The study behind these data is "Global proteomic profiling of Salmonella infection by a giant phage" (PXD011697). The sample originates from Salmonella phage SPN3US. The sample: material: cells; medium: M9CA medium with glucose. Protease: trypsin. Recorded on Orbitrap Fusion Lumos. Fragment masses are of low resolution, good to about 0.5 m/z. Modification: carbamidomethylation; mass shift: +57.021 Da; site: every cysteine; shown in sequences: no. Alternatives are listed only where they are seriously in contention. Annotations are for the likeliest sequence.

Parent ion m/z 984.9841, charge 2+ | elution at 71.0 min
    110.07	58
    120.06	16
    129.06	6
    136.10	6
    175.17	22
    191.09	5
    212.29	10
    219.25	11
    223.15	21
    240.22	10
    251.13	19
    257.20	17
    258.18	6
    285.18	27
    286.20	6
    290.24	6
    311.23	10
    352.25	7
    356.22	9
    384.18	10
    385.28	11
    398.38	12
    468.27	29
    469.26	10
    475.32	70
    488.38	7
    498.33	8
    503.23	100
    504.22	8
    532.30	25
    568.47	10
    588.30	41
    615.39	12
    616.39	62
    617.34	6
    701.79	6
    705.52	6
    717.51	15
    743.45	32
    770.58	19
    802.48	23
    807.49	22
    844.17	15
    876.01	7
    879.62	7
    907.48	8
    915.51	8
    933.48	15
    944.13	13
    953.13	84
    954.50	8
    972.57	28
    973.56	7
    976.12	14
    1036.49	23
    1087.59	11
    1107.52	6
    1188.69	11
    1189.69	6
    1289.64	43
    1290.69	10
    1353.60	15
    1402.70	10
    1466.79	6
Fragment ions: 175.17 [y1], 532.30 [y4], 807.49 [y6], 1036.49 [y9], 1353.60 [y12], 1466.79 [y13], 802.48 [y14 2+], 876.01 [y15 2+], 219.25 [b2], 503.23 [b4], 616.39 [b5], 717.51 [b6], 933.48 [b8], 1290.69 [b12], 915.51 [b8-H2O], 972.57 [b9-H2O], 191.09 [a2], 475.32 [a4], 588.30 [a5], 976.12 [precursor-H2O 2+], 110.07 [imm. H], 504.22 [b4 13C], 617.34 [b5 13C], 973.56 [b9-H2O 13C]
Peptide call: FAFHITTDGGDKFPLM(ox)R (0.99)
Modified residues: oxidation on M16
Chemical formula: C90H133N23O25S
Calculated mass: 1967.9564 Da
Share of listed intensity explained: 51%
Protein: Putative thymidylate kinase (SPN3US_0100, G5DEJ3)
Protein positions: 170-186